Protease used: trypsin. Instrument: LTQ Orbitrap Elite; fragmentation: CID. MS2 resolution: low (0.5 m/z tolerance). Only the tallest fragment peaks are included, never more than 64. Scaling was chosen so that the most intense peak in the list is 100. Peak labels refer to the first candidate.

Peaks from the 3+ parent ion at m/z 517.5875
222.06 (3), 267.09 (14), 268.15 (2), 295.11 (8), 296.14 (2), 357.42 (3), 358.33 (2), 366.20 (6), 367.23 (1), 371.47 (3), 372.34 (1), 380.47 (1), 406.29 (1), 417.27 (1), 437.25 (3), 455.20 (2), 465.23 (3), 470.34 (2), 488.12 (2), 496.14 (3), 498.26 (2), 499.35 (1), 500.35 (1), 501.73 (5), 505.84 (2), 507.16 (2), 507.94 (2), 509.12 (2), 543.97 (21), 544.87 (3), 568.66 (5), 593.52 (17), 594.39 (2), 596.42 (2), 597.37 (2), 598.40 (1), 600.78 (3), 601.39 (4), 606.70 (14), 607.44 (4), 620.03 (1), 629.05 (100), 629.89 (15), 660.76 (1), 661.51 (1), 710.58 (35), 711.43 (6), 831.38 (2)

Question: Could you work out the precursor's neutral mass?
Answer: Using (m/z − 1.00728) × 3, the mass is 1549.741 Da.

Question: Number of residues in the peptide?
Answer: Number of residues: 13.

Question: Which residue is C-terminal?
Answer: Arginine, written R.

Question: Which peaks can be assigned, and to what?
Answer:
267.09  a_2
295.11  b_2
366.20  b_3
367.23  b_3 13C
437.25  a_4
465.23  b_4
470.34  y_8++
543.97  y_9++
593.52  y_10++
629.05  y_11++
710.58  y_12++

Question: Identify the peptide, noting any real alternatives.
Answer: MYAVFQSGGK(ac)QHR
Reliability: high

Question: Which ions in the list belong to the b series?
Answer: b2, b3 and b4.

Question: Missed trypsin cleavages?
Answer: None.

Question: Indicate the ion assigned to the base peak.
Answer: The annotation at m/z 629.05 is y_11++, which stands for the last 11 residues (AVFQSGGKQHR), charge 2+.

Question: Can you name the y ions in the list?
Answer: y8, y9, y10, y11 and y12.